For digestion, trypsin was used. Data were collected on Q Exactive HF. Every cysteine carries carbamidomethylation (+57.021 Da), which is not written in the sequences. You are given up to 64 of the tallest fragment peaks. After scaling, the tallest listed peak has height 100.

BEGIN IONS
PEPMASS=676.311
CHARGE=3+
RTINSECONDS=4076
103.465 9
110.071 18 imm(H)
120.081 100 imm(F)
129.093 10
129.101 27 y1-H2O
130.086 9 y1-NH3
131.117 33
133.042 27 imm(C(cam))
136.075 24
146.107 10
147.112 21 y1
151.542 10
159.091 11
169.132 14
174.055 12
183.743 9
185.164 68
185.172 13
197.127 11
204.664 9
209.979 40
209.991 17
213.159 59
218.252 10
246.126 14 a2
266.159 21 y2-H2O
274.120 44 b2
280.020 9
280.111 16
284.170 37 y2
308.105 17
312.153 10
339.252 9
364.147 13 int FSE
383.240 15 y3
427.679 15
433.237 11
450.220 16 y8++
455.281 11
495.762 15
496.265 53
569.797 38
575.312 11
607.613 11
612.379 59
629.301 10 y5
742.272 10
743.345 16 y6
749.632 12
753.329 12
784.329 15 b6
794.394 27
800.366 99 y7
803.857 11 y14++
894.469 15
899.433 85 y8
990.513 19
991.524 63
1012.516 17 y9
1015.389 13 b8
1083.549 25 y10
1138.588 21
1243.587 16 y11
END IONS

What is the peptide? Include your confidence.
ICFSEFCAIVGNMDVHK
Reliability: 99%
Other possibilities: n/a

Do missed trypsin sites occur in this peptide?
No, none.

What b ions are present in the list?
b2, b6 and b8.